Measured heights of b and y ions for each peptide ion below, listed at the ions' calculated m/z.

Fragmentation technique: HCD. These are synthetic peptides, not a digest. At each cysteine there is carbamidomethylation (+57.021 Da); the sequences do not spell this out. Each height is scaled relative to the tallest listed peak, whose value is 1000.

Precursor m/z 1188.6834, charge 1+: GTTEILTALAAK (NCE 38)
147.113 | 341 (y1) / 159.076 | 106 (b2) / 218.150 | 488 (y2) / 260.124 | 75 (b3) / 289.187 | 567 (y3)
389.167 | 1000 (b4) / 402.271 | 405 (y4) / 473.308 | 236 (y5) / 502.251 | 434 (b5) / 574.356 | 211 (y6)
615.335 | 67 (b6) / 687.440 | 117 (y7) / 716.383 | 87 (b7)

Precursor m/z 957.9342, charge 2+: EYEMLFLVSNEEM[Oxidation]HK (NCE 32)
147.113 | 102 (y1) / 293.113 | 400 (b2) / 422.156 | 634 (b3) / 431.207 | 153 (y3) / 553.196 | 161 (b4)
666.280 | 211 (b5) / 813.349 | 225 (b6) / 890.367 | 1000 (y7) / 926.433 | 199 (b7) / 989.436 | 682 (y8)
1102.520 | 596 (y9) / 1249.588 | 503 (y10)

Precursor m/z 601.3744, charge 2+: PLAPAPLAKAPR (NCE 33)
175.119 | 75 (y1) / 211.144 | 503 (b2) / 272.172 | 156 (y2) / 282.181 | 398 (b3) / 343.209 | 20 (y3)
376.742 | 364 (y7^2) / 379.234 | 30 (b4) / 412.261 | 15 (y8^2) / 450.271 | 46 (b5) / 460.787 | 230 (y9^2)
471.304 | 21 (y4) / 496.306 | 281 (y10^2) / 542.341 | 48 (y5) / 752.478 | 354 (y7) / 823.515 | 100 (y8)
920.568 | 1000 (y9) / 991.605 | 285 (y10) / 1104.689 | 51 (y11)

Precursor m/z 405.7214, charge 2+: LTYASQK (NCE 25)
147.113 | 36 (y1) / 215.139 | 262 (b2) / 275.171 | 30 (y2) / 298.656 | 50 (y5^2) / 349.179 | 25 (y6^2)
362.203 | 152 (y3) / 378.202 | 5 (b3) / 433.241 | 198 (y4) / 596.304 | 1000 (y5) / 664.330 | 5 (b6)
697.352 | 550 (y6)

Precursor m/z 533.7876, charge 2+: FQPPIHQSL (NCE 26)
110.071 | 1 (Imm-H) / 132.102 | 8 (y1) / 219.134 | 10 (y2) / 276.134 | 417 (b2) / 347.193 | 8 (y3)
347.698 | 4 (y6^2) / 373.187 | 3 (b3) / 396.224 | 387 (y7^2) / 424.724 | 1 (b7^2) / 460.253 | 2 (y8^2)
484.251 | 24 (y4) / 597.336 | 5 (y5) / 694.388 | 47 (y6) / 720.383 | 3 (b6) / 791.441 | 1000 (y7)
848.441 | 1 (b7)

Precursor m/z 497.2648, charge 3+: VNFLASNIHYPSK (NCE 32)
147.113 | 183 (y1) / 214.119 | 1000 (b2) / 234.145 | 136 (y2) / 316.164 | 374 (y5^2) / 331.198 | 937 (y3)
361.187 | 188 (b3) / 372.706 | 30 (y6^2) / 429.727 | 93 (y7^2) / 473.243 | 380 (y8^2) / 494.261 | 548 (y4)
508.762 | 973 (y9^2) / 565.304 | 434 (y10^2) / 631.320 | 424 (y5) / 638.838 | 233 (y11^2) / 695.859 | 59 (y12^2)
744.404 | 147 (y6) / 858.447 | 165 (y7) / 945.479 | 468 (y8) / 1016.516 | 748 (y9) / 1129.600 | 170 (y10)

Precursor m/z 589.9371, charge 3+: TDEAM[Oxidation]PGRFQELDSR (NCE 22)
175.119 | 2 (y1) / 217.082 | 219 (b2) / 262.151 | 128 (y2) / 346.124 | 92 (b3) / 374.185 | 3 (y6^2)
377.178 | 12 (y3) / 417.162 | 83 (b4) / 437.690 | 19 (b8^2) / 447.719 | 6 (y7^2) / 490.262 | 20 (y4)
511.224 | 6 (b9^2) / 525.770 | 9 (y8^2) / 554.281 | 19 (y9^2) / 564.197 | 127 (b5) / 575.253 | 23 (b10^2)
602.807 | 1000 (y10^2) / 619.305 | 29 (y5) / 639.775 | 15 (b11^2) / 676.325 | 258 (y11^2) / 696.317 | 6 (b12^2)
711.843 | 320 (y12^2) / 747.363 | 10 (y6) / 753.830 | 34 (b13^2) / 776.365 | 414 (y13^2) / 833.878 | 96 (y14^2)
874.372 | 3 (b8) / 894.432 | 12 (y7) / 1021.441 | 3 (b9)